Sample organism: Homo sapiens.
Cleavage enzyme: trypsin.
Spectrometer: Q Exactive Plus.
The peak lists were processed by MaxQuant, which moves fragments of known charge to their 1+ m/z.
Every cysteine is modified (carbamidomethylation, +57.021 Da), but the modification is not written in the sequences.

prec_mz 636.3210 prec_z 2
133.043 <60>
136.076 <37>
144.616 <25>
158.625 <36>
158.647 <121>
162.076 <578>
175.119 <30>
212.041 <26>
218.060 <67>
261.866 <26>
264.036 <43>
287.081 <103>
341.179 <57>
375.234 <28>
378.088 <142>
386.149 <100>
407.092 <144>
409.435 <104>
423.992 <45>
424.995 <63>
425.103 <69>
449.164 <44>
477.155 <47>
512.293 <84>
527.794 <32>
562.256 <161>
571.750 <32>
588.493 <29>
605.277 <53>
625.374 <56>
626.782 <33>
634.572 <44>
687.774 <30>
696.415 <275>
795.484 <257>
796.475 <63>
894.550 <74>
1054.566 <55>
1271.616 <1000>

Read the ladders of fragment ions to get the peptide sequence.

Converting the precursor at m/z 636.3210 (2+) to neutral mass gives 1270.627 Da.

From the C-terminus, the y series, with water plus one proton (19.018) as its origin:
y1 175.119: +156.101 = R
y3 375.234: +200.115 = possibly L/I + S, or T + V (order not shown)
y4 512.293: +137.059 = H
y5 625.374: +113.081 = L/I
y6 696.415: +71.041 = A
y7 795.484: +99.069 = V
y8 894.550: +99.066 = V
y9 1054.566: +160.016 = C(+57.02)
Delta mass, final y ion to intact peptide (MH+): 217.07 = possibly C(+57.02) + G (order not shown)

b ladder, read from the N-terminal end, beginning with a proton (1.007):
b2 218.060: +217.053 = possibly C(+57.02) + G (order not shown)
b3 378.088: +160.028 = C(+57.02)
b4 477.155: +99.067 = V

That gives <217.053>CVVALH<200.115>R; these steps do not settle the rest. Any L could be I.

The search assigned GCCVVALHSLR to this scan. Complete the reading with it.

GC[+57.0215] accounts for the 217.053 gap (calc. 217.052).
SL accounts for the 200.115 gap (calc. 200.116).
The whole peptide comes to 1270.627 Da, against 1270.627 measured.

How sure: near certain
Peak identities: y1 = 175.12, y3 = 375.23, y4 = 512.29, y5 = 625.37, y6 = 696.42, y7 = 795.48, y8 = 894.55, y9 = 1054.57, y9++ = 527.79, b2 = 218.06, b3 = 378.09, b4 = 477.16, a4 = 449.16, immonium C(cam) = 133.04